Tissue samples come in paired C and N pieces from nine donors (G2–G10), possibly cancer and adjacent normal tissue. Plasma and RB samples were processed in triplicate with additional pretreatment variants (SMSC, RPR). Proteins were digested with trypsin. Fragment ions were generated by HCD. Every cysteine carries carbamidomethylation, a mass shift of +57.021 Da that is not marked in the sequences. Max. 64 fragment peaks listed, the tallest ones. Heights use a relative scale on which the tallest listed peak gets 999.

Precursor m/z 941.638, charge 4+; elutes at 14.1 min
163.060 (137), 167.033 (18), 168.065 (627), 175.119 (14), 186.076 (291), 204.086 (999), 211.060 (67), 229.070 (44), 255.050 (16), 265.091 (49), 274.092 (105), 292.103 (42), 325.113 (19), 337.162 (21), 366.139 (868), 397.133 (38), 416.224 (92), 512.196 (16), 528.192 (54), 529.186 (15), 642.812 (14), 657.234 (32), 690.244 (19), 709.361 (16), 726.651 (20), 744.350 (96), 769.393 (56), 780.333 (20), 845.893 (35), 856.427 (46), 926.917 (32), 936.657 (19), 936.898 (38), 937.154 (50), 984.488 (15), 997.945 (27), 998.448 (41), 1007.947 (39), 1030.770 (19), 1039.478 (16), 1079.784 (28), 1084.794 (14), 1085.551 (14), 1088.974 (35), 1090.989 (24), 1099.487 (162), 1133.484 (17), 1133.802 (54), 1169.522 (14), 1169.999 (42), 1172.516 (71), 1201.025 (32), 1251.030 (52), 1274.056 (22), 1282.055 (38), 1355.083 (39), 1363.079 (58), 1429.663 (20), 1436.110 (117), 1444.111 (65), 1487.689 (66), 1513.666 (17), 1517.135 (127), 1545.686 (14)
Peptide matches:
1) AQHNDSEQTQSPQQPGSR with an N-glycan of about 1769 Da, composition not settled	90%
Labelled peaks:
m/z 175.12: y1
m/z 416.22: y4
m/z 769.39: y7
m/z 856.43: y8
m/z 984.49: y9
m/z 1429.66: y13
m/z 337.16: b3
m/z 168.07: HexNAc-2H2O oxonium
m/z 186.08: HexNAc-H2O oxonium
m/z 204.09: HexNAc oxonium
m/z 366.14: HexHexNAc oxonium
m/z 512.20: HexHexNAcFuc oxonium
m/z 528.19: Hex2HexNAc oxonium
m/z 997.95: Y0++
m/z 1099.49: Y1++
m/z 1172.52: Y1+Fuc++
m/z 1201.03: Y2++
m/z 1274.06: Y2+Fuc++
m/z 1282.06: Y3++
m/z 1363.08: Y4++
m/z 1444.11: Y5++
m/z 998.45: Y0++ M+1